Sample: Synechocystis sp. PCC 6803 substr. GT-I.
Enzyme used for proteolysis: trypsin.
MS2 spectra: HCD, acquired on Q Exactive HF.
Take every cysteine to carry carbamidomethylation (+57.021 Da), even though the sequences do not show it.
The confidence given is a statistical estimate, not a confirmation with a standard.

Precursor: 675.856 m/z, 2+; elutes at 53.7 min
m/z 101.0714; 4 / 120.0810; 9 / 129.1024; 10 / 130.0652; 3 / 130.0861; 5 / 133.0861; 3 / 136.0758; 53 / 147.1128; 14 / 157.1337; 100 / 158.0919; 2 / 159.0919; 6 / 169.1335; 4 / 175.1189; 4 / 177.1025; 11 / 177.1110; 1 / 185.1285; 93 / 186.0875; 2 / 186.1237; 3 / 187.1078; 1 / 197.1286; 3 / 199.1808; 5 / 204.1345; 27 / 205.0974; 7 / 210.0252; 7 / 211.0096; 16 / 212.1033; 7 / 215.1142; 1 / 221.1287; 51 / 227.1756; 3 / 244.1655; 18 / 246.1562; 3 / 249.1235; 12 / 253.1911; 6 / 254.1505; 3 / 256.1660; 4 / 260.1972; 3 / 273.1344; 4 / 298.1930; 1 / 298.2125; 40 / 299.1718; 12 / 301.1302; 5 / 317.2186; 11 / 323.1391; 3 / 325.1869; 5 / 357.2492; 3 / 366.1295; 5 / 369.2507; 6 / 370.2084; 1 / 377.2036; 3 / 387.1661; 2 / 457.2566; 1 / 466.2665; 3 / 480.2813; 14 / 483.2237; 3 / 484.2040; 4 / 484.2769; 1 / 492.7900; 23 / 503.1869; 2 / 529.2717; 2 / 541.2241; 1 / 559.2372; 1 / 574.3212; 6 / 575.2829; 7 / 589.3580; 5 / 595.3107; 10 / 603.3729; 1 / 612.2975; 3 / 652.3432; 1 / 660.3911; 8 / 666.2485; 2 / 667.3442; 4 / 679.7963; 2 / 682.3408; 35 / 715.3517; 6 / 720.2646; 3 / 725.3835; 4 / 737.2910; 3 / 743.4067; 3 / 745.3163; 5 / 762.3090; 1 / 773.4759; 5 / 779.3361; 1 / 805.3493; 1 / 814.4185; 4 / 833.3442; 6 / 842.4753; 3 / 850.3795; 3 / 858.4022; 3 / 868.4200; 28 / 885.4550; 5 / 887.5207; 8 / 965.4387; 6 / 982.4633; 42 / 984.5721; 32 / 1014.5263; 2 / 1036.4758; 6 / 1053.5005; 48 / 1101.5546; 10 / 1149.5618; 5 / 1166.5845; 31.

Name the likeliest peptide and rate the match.
AILANWSDYLGK
Estimated probability: 0.99

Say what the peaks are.
147.11 -> y1+, 204.13 -> y2+, 317.22 -> y3+, 480.28 -> y4+, 595.31 -> y5+, 682.34 -> y6+, 868.42 -> y7+, 982.46 -> y8+, 1053.50 -> y9+, 1166.58 -> y10+, 185.13 -> b2+, 298.21 -> b3+, 369.25 -> b4+, 129.10 -> y1-H2O+, 130.09 -> y1-NH3+, 186.12 -> y2-H2O+, 187.11 -> y2-NH3+, 965.44 -> y8-NH3+, 483.22 -> y8-NH3++, 1036.48 -> y9-NH3+, 1149.56 -> y10-NH3+, 575.28 -> y10-NH3++, 466.27 -> b5-NH3+, 652.34 -> b6-NH3+, 157.13 -> a2+, 667.34 -> parent-NH3++, 158.09 -> int. AN-CO, 186.09 -> int. AN, 199.18 -> int. IL-CO, 227.18 -> int. IL, 273.13 -> int. NW-CO, 299.17 -> int. LAN, 301.13 -> int. NW, 366.13 -> int. SDY, 503.19 -> int. NWSD, 136.08 -> immonium Y, 159.09 -> immonium W
Further peaks fit a co-eluting peptide: TFSGDVEAWIPK [z=2] - 244.17 -> y2+, 249.12 -> b2+, 357.25 -> y3+, 743.41 -> y6+, 842.48 -> y7+, 1014.53 -> y9+, 1101.55 -> y10+